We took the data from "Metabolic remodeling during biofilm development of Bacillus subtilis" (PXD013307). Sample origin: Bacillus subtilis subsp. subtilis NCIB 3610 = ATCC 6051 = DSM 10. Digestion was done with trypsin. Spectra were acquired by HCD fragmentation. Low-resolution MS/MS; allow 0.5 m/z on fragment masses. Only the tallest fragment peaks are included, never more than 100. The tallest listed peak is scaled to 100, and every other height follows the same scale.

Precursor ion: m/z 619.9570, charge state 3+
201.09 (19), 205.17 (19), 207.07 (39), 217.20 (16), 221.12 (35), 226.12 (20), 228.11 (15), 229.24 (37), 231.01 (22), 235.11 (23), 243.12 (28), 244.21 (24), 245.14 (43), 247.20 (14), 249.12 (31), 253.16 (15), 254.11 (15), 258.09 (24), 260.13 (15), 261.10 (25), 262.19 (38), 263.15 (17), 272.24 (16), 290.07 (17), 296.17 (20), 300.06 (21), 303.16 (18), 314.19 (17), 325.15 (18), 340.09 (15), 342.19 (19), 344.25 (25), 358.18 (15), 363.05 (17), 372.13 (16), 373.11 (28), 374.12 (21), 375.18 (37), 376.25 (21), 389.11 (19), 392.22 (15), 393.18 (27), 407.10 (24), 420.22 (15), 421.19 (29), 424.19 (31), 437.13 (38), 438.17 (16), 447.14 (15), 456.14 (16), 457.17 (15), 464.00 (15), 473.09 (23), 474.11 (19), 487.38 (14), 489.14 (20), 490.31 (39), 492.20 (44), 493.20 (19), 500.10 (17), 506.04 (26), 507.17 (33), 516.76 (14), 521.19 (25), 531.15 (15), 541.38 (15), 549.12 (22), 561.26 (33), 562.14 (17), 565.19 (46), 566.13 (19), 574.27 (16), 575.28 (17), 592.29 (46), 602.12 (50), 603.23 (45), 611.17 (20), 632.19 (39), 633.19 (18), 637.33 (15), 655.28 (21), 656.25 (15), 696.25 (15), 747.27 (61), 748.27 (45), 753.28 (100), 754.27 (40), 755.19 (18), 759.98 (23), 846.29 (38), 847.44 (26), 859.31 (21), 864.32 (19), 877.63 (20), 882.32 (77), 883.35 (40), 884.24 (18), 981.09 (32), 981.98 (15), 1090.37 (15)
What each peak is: 262.19 y2, 375.18 y3, 561.26 y4, 632.19 y5, 747.27 y6, 846.29 y7, 424.19 y7++, 1090.37 y9, 602.12 y10++, 235.11 b2, 363.05 b3, 492.20 b4, 655.28 b5, 507.17 b8++, 358.18 y3-NH3, 207.07 a2, 493.20 b4 isotope, 633.19 y5 isotope, 847.44 y7 isotope
Plausible peptides:
* SFQEYIDEVDAWIDK - 99%
Precursor mass error: +1.2 ppm
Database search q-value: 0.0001
Protein: Phospholipase YtpA (ytpA, O34705)
Taxon: Bacillus subtilis
Order taken from the database: S1-F2, D7-E8, D14-K15